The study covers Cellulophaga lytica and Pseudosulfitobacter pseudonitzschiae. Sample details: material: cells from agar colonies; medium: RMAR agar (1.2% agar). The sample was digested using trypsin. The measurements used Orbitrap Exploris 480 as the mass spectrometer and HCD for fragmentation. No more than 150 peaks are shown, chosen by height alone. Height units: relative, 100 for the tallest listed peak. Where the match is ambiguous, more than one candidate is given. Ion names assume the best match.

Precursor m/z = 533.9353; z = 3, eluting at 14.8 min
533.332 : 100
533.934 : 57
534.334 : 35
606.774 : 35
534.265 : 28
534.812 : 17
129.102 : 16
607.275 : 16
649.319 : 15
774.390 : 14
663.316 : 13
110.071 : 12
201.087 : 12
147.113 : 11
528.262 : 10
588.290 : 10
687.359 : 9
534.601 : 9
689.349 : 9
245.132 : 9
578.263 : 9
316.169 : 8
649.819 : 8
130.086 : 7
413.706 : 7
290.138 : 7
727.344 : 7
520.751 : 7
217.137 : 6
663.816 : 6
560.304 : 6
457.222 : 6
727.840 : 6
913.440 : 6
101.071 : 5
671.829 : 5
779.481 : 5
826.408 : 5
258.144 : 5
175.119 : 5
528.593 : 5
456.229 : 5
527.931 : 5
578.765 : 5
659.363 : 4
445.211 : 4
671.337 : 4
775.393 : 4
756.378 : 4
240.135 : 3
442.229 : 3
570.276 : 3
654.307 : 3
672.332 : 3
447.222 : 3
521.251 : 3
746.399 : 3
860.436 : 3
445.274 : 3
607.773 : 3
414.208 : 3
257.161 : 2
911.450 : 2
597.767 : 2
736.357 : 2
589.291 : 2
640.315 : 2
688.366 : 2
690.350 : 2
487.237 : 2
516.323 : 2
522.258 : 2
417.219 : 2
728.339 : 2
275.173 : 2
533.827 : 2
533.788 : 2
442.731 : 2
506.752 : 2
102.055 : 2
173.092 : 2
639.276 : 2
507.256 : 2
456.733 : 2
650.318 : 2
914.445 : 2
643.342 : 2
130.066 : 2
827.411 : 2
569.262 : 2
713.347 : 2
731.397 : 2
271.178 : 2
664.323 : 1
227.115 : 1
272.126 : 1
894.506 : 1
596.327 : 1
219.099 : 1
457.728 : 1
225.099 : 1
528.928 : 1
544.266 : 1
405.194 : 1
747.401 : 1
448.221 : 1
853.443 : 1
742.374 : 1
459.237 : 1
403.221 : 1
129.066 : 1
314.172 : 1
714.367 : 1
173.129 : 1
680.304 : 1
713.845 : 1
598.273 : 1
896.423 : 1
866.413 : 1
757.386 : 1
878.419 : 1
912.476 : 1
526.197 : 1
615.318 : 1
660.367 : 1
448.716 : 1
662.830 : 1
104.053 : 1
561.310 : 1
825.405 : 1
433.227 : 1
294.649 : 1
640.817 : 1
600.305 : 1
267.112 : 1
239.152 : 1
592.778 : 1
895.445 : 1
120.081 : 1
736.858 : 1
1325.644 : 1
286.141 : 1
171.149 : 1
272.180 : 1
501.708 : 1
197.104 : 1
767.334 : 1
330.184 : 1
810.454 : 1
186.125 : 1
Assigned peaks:
| m/z | ion |
|---|---|
| 147.113 | y1 |
| 275.173 | y2 |
| 445.274 | y4 |
| 560.304 | y5 |
| 689.349 | y6 |
| 826.408 | y7 |
| 413.706 | y7^2 |
| 913.440 | y8 |
| 457.222 | y8^2 |
| 506.752 | y9^2 |
| 487.237 | b4 |
| 588.290 | b5 |
| 294.649 | b5^2 |
| 687.359 | b6 |
| 774.390 | b7 |
| 911.450 | b8 |
| 456.229 | b8^2 |
| 520.751 | b9^2 |
| 578.263 | b10^2 |
| 606.774 | b11^2 |
| 663.316 | b12^2 |
| 727.344 | b13^2 |
| 129.102 | y1-H2O |
| 130.086 | y1-NH3 |
| 257.161 | y2-H2O |
| 258.144 | y2-NH3 |
| 671.337 | y6-H2O |
| 405.194 | y7-NH3^2 |
| 448.716 | y8-NH3^2 |
| 227.115 | b2-NH3 |
| 570.276 | b5-H2O |
| 756.378 | b7-H2O |
| 447.222 | b8-H2O^2 |
| 569.262 | b10-H2O^2 |
| 597.767 | b11-H2O^2 |
| 654.307 | b12-H2O^2 |
| 659.363 | a6 |
| 746.399 | a7 |
| 527.931 | precursor-H2O^3 |
| 528.262 | precursor-NH3^3 |
| 533.934 | precursor^3 |
| 197.104 | internal SH-CO |
| 225.099 | internal SH |
| 267.112 | internal HE |
| 286.141 | internal DGL |
| 101.071 | imm Q |
| 102.055 | imm E |
| 110.071 | imm H |
| 414.208 | y7^2 iso1 |
| 456.733 | b8^2 iso1 |
| 457.728 | y8^2 iso1 |
| 507.256 | y9^2 iso1 |
| 521.251 | b9^2 iso1 |
| 528.593 | precursor-NH3^3 iso1 |
| 528.928 | precursor-NH3^3 iso2 |
| 534.265 | precursor^3 iso1 |
| 534.601 | precursor^3 iso2 |
| 561.310 | y5 iso1 |
| 578.765 | b10^2 iso1 |
| 589.291 | b5 iso1 |
| 598.273 | b11-H2O^2 iso1 |
| 607.275 | b11^2 iso1 |
| 607.773 | b11^2 iso2 |
| 660.367 | a6 iso1 |
| 663.816 | b12^2 iso1 |
| 664.323 | b12^2 iso2 |
| 688.366 | b6 iso1 |
| 690.350 | y6 iso1 |
| 727.840 | b13^2 iso1 |
| 728.339 | b13^2 iso2 |
| 747.401 | a7 iso1 |
| 757.386 | b7-H2O iso1 |
| 775.393 | b7 iso1 |
| 827.411 | y7 iso1 |
| 914.445 | y8 iso1 |
Top candidate: SRGWTVSHEDGLQK
Estimated confidence: high, 99%
Other candidates: -
PTMs: none
Calculated mass: 1598.7801 Da
Precursor error: +2.5 ppm
Matched intensity: 58%
Bond coverage: 10 of 13
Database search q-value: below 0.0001
Source protein: Conserved protein, with weak BamHI domain (Celly_2096, F0REE2)
Residues: 1467-1480
Species: Cellulophaga lytica
Order not fixed by the main ion series: S1-W4